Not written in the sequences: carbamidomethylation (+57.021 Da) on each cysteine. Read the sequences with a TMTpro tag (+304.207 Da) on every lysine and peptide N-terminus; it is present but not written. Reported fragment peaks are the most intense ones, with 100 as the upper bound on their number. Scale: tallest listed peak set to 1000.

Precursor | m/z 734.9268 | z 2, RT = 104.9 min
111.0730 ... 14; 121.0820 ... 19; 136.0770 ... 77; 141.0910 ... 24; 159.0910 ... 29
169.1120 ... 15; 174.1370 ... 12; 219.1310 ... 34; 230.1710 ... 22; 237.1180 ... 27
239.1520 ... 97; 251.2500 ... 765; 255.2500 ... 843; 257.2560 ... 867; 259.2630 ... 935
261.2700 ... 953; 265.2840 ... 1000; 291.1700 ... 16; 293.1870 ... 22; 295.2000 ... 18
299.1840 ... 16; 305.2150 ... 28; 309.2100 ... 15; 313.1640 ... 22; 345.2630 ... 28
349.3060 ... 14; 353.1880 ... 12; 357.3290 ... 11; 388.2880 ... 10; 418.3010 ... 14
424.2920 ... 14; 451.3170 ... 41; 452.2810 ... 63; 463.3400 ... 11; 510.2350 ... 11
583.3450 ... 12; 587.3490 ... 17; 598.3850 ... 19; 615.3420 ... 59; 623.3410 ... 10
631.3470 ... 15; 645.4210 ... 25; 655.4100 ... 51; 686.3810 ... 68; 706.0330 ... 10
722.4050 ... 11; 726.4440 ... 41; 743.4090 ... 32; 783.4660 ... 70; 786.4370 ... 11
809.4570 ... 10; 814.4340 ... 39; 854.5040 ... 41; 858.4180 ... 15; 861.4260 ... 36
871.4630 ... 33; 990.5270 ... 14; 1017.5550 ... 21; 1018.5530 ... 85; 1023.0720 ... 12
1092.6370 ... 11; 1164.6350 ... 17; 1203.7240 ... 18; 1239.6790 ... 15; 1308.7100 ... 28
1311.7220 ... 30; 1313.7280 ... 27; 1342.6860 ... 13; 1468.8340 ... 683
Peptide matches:
  FYAGAGFK	90%
Chemical formula: C59[13C]14H107N11[15N]4O16; Bond coverage: 7 of 7; Stretches of unproven order: none
Interpreted peaks: imm(Y) at 136.0770 | intact tag at 305.2150 | a1 at 424.2920 | y1 at 451.3170 | b1 at 452.2810 | a2 at 587.3490 | y2 at 598.3850 | b2 at 615.3420 | y3 at 655.4100 | b3 at 686.3810 | y4 at 726.4440 | b4 at 743.4090 | y5 at 783.4660 | b5 at 814.4340 | y6 at 854.5040 | b6 at 871.4630 | y7 at 1017.5550 | p at 1468.8340

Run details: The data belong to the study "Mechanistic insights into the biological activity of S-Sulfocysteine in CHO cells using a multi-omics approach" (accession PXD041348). This one is from Cricetulus griseus. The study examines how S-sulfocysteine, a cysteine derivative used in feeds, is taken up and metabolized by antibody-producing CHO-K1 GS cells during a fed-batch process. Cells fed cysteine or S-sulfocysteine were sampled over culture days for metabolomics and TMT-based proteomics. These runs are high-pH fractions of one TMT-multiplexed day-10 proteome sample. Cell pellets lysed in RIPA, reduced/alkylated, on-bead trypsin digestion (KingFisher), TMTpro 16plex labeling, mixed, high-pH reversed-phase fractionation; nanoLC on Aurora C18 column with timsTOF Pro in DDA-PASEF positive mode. Sample details: run type: fraction series; strain: CHO-K1 GS; material: cells; extract: tryptic peptides, high pH reversed-phase fraction; fraction: fraction 4. The enzyme used for digestion was trypsin. The mass spectrometer used for acquisition was timsTOF Pro.